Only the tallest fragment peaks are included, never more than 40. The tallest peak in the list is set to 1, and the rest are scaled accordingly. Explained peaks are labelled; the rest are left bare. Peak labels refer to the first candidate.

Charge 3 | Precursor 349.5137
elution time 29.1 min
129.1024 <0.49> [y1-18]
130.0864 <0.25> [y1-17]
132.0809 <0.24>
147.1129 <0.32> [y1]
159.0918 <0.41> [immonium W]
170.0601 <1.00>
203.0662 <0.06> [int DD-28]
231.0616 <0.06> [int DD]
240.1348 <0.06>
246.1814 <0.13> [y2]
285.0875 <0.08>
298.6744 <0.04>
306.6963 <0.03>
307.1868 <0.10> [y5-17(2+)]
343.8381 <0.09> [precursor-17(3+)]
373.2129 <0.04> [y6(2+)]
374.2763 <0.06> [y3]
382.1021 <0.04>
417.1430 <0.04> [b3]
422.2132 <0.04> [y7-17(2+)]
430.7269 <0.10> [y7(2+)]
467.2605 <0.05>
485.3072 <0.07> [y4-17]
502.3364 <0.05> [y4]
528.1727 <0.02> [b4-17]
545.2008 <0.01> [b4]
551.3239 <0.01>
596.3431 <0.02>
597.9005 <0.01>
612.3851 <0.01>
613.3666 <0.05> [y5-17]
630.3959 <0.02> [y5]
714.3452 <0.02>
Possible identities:
* WDDQQKVK | 99%
Modified residues: none
Precursor mass error: +0.0 ppm
Matched intensity: 60%
Cleavages seen: 7 of 7
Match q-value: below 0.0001
From protein: Poly [ADP-ribose] polymerase 1 (PARP1, P09874)
Protein positions: 79-86
Protein's organism: Homo sapiens
Order taken from the database: none

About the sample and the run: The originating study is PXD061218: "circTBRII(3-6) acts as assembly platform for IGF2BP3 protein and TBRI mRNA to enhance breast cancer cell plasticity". Sampled organism(s): Homo sapiens. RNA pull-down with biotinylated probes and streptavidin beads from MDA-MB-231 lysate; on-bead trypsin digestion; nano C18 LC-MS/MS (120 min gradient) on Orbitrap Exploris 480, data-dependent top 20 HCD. Recorded for this sample: strain: MDA-MB-231; material: cell lysate; extract: RNA pull-down with biotinylated antisense probe, on-bead tryptic digest. The sample was digested using trypsin. Acquisition details: instrument Orbitrap Exploris 480, fragmentation HCD.